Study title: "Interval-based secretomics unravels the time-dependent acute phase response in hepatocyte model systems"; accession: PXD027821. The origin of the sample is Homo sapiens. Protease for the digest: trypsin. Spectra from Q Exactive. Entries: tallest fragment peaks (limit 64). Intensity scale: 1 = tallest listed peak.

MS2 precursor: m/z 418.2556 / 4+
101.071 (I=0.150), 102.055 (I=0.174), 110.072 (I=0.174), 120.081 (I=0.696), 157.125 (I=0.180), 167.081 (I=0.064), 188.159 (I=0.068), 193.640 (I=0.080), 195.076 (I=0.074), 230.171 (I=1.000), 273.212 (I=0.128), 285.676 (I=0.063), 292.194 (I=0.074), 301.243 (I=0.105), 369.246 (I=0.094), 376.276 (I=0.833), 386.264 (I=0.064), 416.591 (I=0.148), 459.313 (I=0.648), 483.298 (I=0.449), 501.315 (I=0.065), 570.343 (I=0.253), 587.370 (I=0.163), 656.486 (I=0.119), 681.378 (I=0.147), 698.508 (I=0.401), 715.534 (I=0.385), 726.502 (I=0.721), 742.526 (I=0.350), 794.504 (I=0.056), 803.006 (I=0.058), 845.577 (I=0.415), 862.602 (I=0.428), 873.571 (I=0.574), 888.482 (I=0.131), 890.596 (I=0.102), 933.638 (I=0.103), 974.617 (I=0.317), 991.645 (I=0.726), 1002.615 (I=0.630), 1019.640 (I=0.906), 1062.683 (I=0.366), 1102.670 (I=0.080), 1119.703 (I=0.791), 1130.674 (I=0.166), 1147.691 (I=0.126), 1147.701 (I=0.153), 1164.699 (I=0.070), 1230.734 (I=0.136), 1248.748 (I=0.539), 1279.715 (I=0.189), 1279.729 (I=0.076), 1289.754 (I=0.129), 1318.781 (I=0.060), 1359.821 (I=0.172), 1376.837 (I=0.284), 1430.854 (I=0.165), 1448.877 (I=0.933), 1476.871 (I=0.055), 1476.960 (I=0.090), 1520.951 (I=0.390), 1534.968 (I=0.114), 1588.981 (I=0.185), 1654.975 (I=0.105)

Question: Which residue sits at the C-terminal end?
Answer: Lysine, symbol K.

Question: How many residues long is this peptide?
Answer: Its length is 7 residues.

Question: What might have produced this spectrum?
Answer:
#1 [+229.1629]-RK[+229.1629]FEQM[+15.9949]K[+229.1629], 0.98

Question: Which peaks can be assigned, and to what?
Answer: 101.07 is imm Q, 102.06 is imm E, 120.08 is imm F, 193.64 is b1²⁺, 230.17 is cleaved tag, 376.28 is y1, 459.31 is y2-CH4SO, 501.32 is b4-H2O²⁺, 587.37 is y3-CH4SO, 715.53 is a2, 726.50 is b2-NH3, 862.60 is a3, 873.57 is b3-NH3, 890.60 is b3, 991.65 is a4, 1002.62 is b4-NH3, 1019.64 is b4, 1119.70 is a5, 1130.67 is b5-NH3, 1147.70 is b5, 1230.73 is b6-CH4SO

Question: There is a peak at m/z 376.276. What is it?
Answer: m/z 376.276 is identified as y1, representing the last residue (K), charge 1+.

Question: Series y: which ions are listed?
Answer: y1.

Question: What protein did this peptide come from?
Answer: Polyadenylate-binding protein 1 (PABPC1, P11940), residues 278 to 284.

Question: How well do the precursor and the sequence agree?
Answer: The m/z should be 418.2561 in theory, so the error is -1.2 ppm.